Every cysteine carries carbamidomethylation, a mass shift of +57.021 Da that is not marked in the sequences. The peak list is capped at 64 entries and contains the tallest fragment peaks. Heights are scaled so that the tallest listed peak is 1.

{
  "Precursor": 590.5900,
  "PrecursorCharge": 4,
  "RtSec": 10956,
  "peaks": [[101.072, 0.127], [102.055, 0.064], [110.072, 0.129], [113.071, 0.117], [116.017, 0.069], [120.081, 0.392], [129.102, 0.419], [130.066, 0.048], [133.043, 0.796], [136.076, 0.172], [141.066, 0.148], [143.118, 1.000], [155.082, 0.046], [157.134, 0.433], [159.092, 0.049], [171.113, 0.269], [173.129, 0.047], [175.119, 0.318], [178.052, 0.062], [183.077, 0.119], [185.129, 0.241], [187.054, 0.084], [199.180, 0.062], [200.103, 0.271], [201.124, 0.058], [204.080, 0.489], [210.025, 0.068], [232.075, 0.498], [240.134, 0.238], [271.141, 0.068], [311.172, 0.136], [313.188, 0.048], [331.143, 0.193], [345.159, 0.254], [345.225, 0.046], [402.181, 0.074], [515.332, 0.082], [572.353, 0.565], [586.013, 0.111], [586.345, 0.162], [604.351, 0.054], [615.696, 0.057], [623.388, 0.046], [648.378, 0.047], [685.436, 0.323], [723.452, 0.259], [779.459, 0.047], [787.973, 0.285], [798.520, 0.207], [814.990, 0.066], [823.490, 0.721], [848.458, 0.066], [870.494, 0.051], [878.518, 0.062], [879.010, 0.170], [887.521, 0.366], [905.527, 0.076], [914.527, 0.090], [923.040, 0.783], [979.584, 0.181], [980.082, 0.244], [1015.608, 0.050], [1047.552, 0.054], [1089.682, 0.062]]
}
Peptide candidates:
- GLCAIAQAESLRYKLLGGLAVR - 99%
Mods: only the fixed ones; Elemental formula: C104H179N31O29S; Precursor error: +4.4 ppm; Bonds covered: 16 of 21; Protein match: Small ribosomal subunit protein uS3 (RPS3, P23396); Location: 95-116; Protein's organism: Homo sapiens
Annotated peaks: 101.072 -> immonium Q, 102.055 -> immonium E, 133.043 -> immonium C(cam), 136.076 -> immonium Y, 143.118 -> a2, 157.134 -> int(AI-CO), 171.113 -> b2, 173.129 -> int(SL-CO), 175.119 -> y1, 185.129 -> int(AI), 200.103 -> int(AQ), 201.124 -> int(SL), 204.080 -> int(CA-CO), 232.075 -> int(CA), 271.141 -> int(AQA), 313.188 -> int(IAQ), 331.143 -> b3, 345.159 -> int(LCA), 345.225 -> y3, 402.181 -> b4, 515.332 -> y5, 572.353 -> y6, 615.696 -> y17^3+, 623.388 -> y11^2+, 685.436 -> y7, 723.452 -> y13^2+, 779.459 -> y14-NH3^2+, 787.973 -> y14^2+, 798.520 -> y8, 823.490 -> y15^2+, 878.518 -> y16-H2O^2+, 879.010 -> y16-NH3^2+, 887.521 -> y16^2+, 914.527 -> y17-NH3^2+, 923.040 -> y17^2+, 979.584 -> y18^2+, 980.082 -> y18^2+ iso1, 1089.682 -> y10

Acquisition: Species sampled: Homo sapiens. The sample: material: peripheral blood mononuclear cells; treatment: inflammatory stimulation; extract: cytoplasmic protein fraction; method: Q Exactive, shotgun LC-MS/MS. Digested with trypsin. Tandem mass spectra were obtained by HCD.